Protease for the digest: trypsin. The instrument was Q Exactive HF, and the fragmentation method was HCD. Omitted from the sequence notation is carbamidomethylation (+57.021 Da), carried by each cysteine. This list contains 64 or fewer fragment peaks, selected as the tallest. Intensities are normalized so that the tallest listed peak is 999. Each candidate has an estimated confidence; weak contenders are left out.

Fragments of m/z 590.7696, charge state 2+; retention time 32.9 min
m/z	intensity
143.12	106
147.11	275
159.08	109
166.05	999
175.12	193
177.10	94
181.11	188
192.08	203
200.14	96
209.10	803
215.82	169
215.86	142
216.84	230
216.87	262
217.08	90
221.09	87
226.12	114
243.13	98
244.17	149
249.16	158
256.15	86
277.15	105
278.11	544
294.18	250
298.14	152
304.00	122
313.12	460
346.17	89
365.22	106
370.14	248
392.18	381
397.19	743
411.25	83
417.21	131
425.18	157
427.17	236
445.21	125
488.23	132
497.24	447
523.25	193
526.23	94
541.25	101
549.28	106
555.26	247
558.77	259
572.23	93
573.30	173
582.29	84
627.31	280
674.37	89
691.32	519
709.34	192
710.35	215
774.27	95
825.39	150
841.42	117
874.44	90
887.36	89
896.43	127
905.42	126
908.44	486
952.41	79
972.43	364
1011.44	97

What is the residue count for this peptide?
10 residues in total.

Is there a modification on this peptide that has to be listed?
Yes, the following: oxidation on M3.

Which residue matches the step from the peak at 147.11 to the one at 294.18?
Between the peaks lies a gap of 147.07, matching phenylalanine (F), for which the residue mass is 147.07.

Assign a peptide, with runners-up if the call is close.
AHM[Oxidation]DSESLFK
Confidence in the match: 99%

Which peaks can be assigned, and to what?
147.11: y1 | 181.11: a2 | 209.10: b2 | 277.15: y2-17 | 294.18: y2 | 555.26: y9^2 | 558.77: p-64^2 | 774.27: b7 | 825.39: y7 | 887.36: b8 | 908.44: y8-64 | 972.43: y8

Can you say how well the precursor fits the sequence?
A theoretical m/z of 590.7688 puts the error at +1.4 ppm.

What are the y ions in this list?
y1, y2, y7, y8 and y9.

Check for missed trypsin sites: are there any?
No site was missed.